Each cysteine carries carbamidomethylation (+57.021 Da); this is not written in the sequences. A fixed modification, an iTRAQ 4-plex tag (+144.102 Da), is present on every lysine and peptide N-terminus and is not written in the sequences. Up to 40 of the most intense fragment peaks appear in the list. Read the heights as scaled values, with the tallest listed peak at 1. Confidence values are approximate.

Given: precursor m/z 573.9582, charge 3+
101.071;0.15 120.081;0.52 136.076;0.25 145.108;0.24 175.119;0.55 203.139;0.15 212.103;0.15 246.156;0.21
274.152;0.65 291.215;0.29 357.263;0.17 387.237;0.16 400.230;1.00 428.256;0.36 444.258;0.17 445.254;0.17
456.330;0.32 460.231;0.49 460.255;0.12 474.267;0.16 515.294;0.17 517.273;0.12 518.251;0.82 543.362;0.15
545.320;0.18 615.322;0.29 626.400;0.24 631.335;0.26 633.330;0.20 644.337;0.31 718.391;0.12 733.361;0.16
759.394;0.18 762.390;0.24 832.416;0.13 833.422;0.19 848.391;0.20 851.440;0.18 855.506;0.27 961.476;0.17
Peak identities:
m/z 175.119: y1 +R
m/z 400.230: y3 +PQ
m/z 733.361: y6 +FAD
m/z 848.391: y7 +D
m/z 961.476: y8 +I
m/z 518.251: b4
m/z 631.335: b5 +L
m/z 759.394: b6 +Q
m/z 101.071: imm Q
m/z 120.081: imm F
m/z 145.108: intact tag
Shortlist:
#1 AMGNLQIDFADPQR 99%
Mods: only the fixed ones | Formula: C71[13C]3H118N21[15N]O23S | Error: -0.2 ppm | Share of listed intensity explained: 39% | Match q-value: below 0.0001 | From protein: Guanine nucleotide-binding protein G(i) subunit alpha-2 (Gnai2, P08752) | Species: Mus musculus | Residues whose order the peaks leave open: A1-N4, F9-D11, P12-Q13

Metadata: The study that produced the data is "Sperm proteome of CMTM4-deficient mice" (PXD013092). Organism of origin: Mus musculus. The digesting enzyme was trypsin. Instrument used: Q Exactive.